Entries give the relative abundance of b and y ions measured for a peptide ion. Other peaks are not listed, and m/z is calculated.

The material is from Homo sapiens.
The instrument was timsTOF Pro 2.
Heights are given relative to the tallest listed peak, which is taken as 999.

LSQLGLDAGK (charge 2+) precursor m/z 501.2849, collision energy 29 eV
275.171;274 [y3]
329.182;155 [b3]
390.198;327 [y4]
442.266;76 [b4]
499.287;21 [b5]
503.282;119 [y5]
560.304;699 [y6]
673.388;999 [y7]
801.446;352 [y8]
855.457;45 [b9]
888.479;422 [y9]

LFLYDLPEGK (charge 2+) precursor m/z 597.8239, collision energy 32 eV
261.160;536 [b2]
333.177;137 [y3]
374.244;198 [b3]
430.230;364 [y4]
537.307;92 [b4]
543.314;259 [y5]
652.334;211 [b5]
658.341;290 [y6]
765.418;137 [b6]
821.404;999 [y7]
934.488;508 [y8]
1081.556;50 [y9]

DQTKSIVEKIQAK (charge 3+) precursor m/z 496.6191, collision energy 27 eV
230.150;429 [y4++]
244.093;471 [b2]
345.140;577 [b3]
346.208;408 [y3]
408.253;985 [y7++]
459.293;520 [y4]
473.235;338 [b4]
508.311;549 [y9++]
515.282;281 [b9++]
560.267;999 [b5]
571.824;528 [b10++]
572.358;345 [y10++]
587.388;788 [y5]
622.882;859 [y11++]
671.372;77 [b12++]
673.352;851 [b6]
716.430;422 [y6]
772.420;162 [b7]
815.499;394 [y7]
901.463;77 [b8]
928.583;408 [y8]
1015.615;204 [y9]

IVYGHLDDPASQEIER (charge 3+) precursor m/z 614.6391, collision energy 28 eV
213.160;46 [b2]
304.162;42 [y2]
337.677;46 [y5++]
376.223;36 [b3]
381.193;128 [y6++]
416.712;86 [y7++]
417.246;207 [y3]
457.224;73 [b8++]
465.238;215 [y8++]
505.751;314 [b9++]
522.751;54 [y9++]
541.269;123 [b10++]
546.288;316 [y4]
570.303;45 [b5]
584.785;96 [b11++]
648.815;61 [b12++]
674.347;355 [y5]
683.388;42 [b6]
705.336;74 [y12++]
713.336;31 [b13++]
733.847;75 [y13++]
761.379;935 [y6]
769.878;34 [b14++]
798.414;33 [b7]
815.379;999 [y14++]
832.416;149 [y7]
834.399;35 [b15++]
864.913;498 [y15++]
913.441;650 [b8]
929.469;165 [y8]
1010.494;58 [b9]
1044.496;74 [y9]
1081.531;212 [b10]
1159.523;49 [y10]
1168.563;16 [b11]
1272.607;27 [y11]
1296.622;22 [b12]

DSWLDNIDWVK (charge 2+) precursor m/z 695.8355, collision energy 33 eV
246.181;397 [y2]
389.146;534 [b3]
432.261;568 [y3]
502.230;329 [b4]
547.287;643 [y4]
617.257;335 [b5]
660.372;226 [y5]
731.299;356 [b6]
774.414;657 [y6]
844.384;349 [b7]
889.441;678 [y7]
959.411;233 [b8]
1002.525;999 [y8]
1145.490;171 [b9]
1188.605;68 [y9]